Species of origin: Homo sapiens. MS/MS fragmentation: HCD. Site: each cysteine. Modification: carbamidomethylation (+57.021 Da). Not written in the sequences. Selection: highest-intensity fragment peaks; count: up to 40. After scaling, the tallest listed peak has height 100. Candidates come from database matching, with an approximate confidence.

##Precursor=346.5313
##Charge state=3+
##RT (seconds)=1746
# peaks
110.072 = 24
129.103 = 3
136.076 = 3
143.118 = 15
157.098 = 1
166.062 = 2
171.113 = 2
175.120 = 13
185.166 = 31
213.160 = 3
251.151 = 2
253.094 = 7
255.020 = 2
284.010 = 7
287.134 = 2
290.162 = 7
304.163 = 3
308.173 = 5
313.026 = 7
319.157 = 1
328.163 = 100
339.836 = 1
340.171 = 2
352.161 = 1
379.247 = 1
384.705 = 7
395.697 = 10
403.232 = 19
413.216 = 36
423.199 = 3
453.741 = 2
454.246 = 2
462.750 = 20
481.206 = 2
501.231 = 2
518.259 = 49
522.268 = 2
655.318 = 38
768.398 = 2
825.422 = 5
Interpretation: LVGIHDVER (very strong, 99%)
Mods: none; Formula: C45H76N14O14; Precursor error: +5.3 ppm; Bond coverage: 8 of 8
Ions assigned:
* 110.072 = Imm-H
* 129.103 = int VG-CO
* 143.118 = int GI-CO
* 157.098 = int VG
* 171.113 = int GI
* 175.120 = y1
* 185.166 = a2
* 213.160 = b2
* 251.151 = int IH
* 253.094 = int HD
* 287.134 = y2-NH3
* 304.163 = y2
* 308.173 = int GIH
* 319.157 = y5-H2O 2+
* 328.163 = y5 2+
* 352.161 = int HDV
* 384.705 = y6 2+
* 403.232 = y3
* 413.216 = y7 2+
* 423.199 = int GIHD
* 453.741 = y8-H2O 2+
* 454.246 = y8-H2O 2+ isotope
* 462.750 = y8 2+
* 481.206 = int HDVE
* 501.231 = y4-NH3
* 518.259 = y4
* 655.318 = y5
* 768.398 = y6
* 825.422 = y7